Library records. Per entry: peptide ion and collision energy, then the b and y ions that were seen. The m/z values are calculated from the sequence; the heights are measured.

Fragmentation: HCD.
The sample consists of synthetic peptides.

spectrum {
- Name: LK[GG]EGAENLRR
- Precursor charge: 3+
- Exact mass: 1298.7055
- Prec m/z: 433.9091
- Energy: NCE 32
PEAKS
peak_mz 472.749 RelativeIntensity 999 id y8(2+)
peak_mz 593.818 RelativeIntensity 500 id y9(2+)
peak_mz 408.228 RelativeIntensity 330 id y7(2+)
peak_mz 175.119 RelativeIntensity 70 id y1
peak_mz 279.677 RelativeIntensity 40 id y4(2+)
peak_mz 344.198 RelativeIntensity 10 id y5(2+)
peak_mz 356.229 RelativeIntensity 10 id b2
peak_mz 379.717 RelativeIntensity 10 id y6(2+)
peak_mz 485.272 RelativeIntensity 10 id b3
peak_mz 558.347 RelativeIntensity 10 id y4
}

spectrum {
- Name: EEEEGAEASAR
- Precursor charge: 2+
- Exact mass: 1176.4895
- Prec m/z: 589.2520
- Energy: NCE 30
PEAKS
peak_mz 661.326 RelativeIntensity 999 id y7
peak_mz 790.369 RelativeIntensity 500 id y8
peak_mz 919.412 RelativeIntensity 460 id y9
peak_mz 533.268 RelativeIntensity 440 id y5
peak_mz 404.225 RelativeIntensity 370 id y4
peak_mz 259.092 RelativeIntensity 320 id b2
peak_mz 604.305 RelativeIntensity 250 id y6
peak_mz 333.188 RelativeIntensity 200 id y3
peak_mz 175.119 RelativeIntensity 60 id y1
peak_mz 388.135 RelativeIntensity 60 id b3
peak_mz 246.156 RelativeIntensity 50 id y2
peak_mz 1048.454 RelativeIntensity 20 id y10
}

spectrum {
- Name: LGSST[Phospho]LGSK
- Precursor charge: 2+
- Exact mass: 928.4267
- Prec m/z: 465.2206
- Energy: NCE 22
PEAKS
peak_mz 816.350 RelativeIntensity 999 id y8
peak_mz 759.328 RelativeIntensity 639 id y7
peak_mz 171.113 RelativeIntensity 370 id b2
peak_mz 672.296 RelativeIntensity 130 id y6
peak_mz 380.168 RelativeIntensity 120 id y7(2+)
peak_mz 291.166 RelativeIntensity 100 id y3
peak_mz 404.250 RelativeIntensity 90 id y4
peak_mz 258.145 RelativeIntensity 80 id b3
peak_mz 147.113 RelativeIntensity 60 id y1
peak_mz 408.679 RelativeIntensity 50 id y8(2+)
peak_mz 585.264 RelativeIntensity 40 id y5
peak_mz 234.145 RelativeIntensity 30 id y2
peak_mz 345.177 RelativeIntensity 20 id b4
}

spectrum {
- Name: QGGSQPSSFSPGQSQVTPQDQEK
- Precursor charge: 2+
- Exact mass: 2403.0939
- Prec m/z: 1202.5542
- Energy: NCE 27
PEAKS
peak_mz 744.352 RelativeIntensity 999 id y6
peak_mz 845.400 RelativeIntensity 520 id y7
peak_mz 1441.692 RelativeIntensity 458 id y13
peak_mz 973.958 RelativeIntensity 395 id y18(2+)
peak_mz 1528.724 RelativeIntensity 250 id y14
peak_mz 1159.559 RelativeIntensity 187 id y10
peak_mz 1946.909 RelativeIntensity 187 id y18
peak_mz 458.199 RelativeIntensity 146 id b5
peak_mz 1660.756 RelativeIntensity 125 id b17
peak_mz 404.214 RelativeIntensity 104 id y3
peak_mz 519.241 RelativeIntensity 104 id y4
peak_mz 963.417 RelativeIntensity 104 id b10
peak_mz 944.468 RelativeIntensity 83 id y8
peak_mz 330.141 RelativeIntensity 62 id b4
peak_mz 876.385 RelativeIntensity 62 id b9
peak_mz 1072.527 RelativeIntensity 62 id y9
peak_mz 1675.792 RelativeIntensity 62 id y15
peak_mz 642.284 RelativeIntensity 42 id b7
peak_mz 1332.582 RelativeIntensity 42 id b14
}

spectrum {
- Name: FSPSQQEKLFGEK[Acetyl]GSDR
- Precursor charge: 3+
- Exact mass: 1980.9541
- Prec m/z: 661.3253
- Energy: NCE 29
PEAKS
peak_mz 874.434 RelativeIntensity 999 id y15(2+)
peak_mz 790.369 RelativeIntensity 516 id y7
peak_mz 825.908 RelativeIntensity 500 id y14(2+)
peak_mz 937.437 RelativeIntensity 322 id y8
peak_mz 235.108 RelativeIntensity 258 id b2
peak_mz 434.199 RelativeIntensity 258 id y4
peak_mz 604.305 RelativeIntensity 258 id y5
peak_mz 175.119 RelativeIntensity 177 id y1
peak_mz 718.362 RelativeIntensity 177 id y12(2+)
peak_mz 1050.521 RelativeIntensity 177 id y9
peak_mz 917.950 RelativeIntensity 161 id y16(2+)
peak_mz 782.392 RelativeIntensity 145 id y13(2+)
peak_mz 589.812 RelativeIntensity 113 id y10(2+)
peak_mz 733.348 RelativeIntensity 97 id y6
peak_mz 302.656 RelativeIntensity 81 id y5(2+)
peak_mz 469.222 RelativeIntensity 81 id y8(2+)
peak_mz 654.333 RelativeIntensity 64 id y11(2+)
peak_mz 377.178 RelativeIntensity 32 id y3
peak_mz 395.688 RelativeIntensity 32 id y7(2+)
peak_mz 774.888 RelativeIntensity 32 id b13(2+)
peak_mz 1045.531 RelativeIntensity 32 id b9
peak_mz 1178.616 RelativeIntensity 32 id y10
peak_mz 1307.659 RelativeIntensity 32 id y11
peak_mz 332.160 RelativeIntensity 16 id b3
}

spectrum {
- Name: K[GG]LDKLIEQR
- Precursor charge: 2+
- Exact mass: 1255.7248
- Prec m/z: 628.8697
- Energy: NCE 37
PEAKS
peak_mz 901.510 RelativeIntensity 999 id y7
peak_mz 786.483 RelativeIntensity 519 id y6
peak_mz 303.178 RelativeIntensity 470 id y2
peak_mz 1014.594 RelativeIntensity 430 id y8
peak_mz 658.388 RelativeIntensity 420 id y5
peak_mz 545.304 RelativeIntensity 370 id y4
peak_mz 175.119 RelativeIntensity 270 id y1
peak_mz 432.220 RelativeIntensity 190 id y3
peak_mz 471.256 RelativeIntensity 120 id b3
peak_mz 356.229 RelativeIntensity 110 id b2
peak_mz 712.435 RelativeIntensity 80 id b5
peak_mz 954.562 RelativeIntensity 70 id b7
peak_mz 599.351 RelativeIntensity 60 id b4
peak_mz 825.519 RelativeIntensity 60 id b6
peak_mz 451.259 RelativeIntensity 40 id y7(2+)
peak_mz 507.801 RelativeIntensity 20 id y8(2+)
}

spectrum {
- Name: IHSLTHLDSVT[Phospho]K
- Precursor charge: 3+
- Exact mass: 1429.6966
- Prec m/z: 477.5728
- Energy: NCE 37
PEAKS
peak_mz 251.150 RelativeIntensity 999 id b2
peak_mz 147.113 RelativeIntensity 340 id y1
peak_mz 338.182 RelativeIntensity 220 id b3
peak_mz 552.314 RelativeIntensity 190 id b5
peak_mz 345.190 RelativeIntensity 150 id b6(2+)
peak_mz 459.246 RelativeIntensity 130 id b8(2+)
peak_mz 689.373 RelativeIntensity 90 id b6
peak_mz 451.266 RelativeIntensity 40 id b4
peak_mz 502.762 RelativeIntensity 40 id b9(2+)
}

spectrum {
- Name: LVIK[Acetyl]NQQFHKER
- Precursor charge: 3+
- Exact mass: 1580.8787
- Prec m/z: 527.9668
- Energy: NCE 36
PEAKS
peak_mz 628.828 RelativeIntensity 999 id y9(2+)
peak_mz 1086.544 RelativeIntensity 699 id y8
peak_mz 685.370 RelativeIntensity 609 id y10(2+)
peak_mz 213.160 RelativeIntensity 450 id b2
peak_mz 543.776 RelativeIntensity 430 id y8(2+)
peak_mz 569.315 RelativeIntensity 400 id y4
peak_mz 716.384 RelativeIntensity 360 id y5
peak_mz 844.442 RelativeIntensity 340 id y6
peak_mz 175.119 RelativeIntensity 310 id y1
peak_mz 432.257 RelativeIntensity 300 id y3
peak_mz 285.161 RelativeIntensity 270 id y4(2+)
peak_mz 972.501 RelativeIntensity 220 id y7
peak_mz 304.162 RelativeIntensity 210 id y2
peak_mz 734.905 RelativeIntensity 100 id y11(2+)
peak_mz 1256.649 RelativeIntensity 100 id y9
peak_mz 486.754 RelativeIntensity 40 id y7(2+)
peak_mz 422.725 RelativeIntensity 30 id y6(2+)
}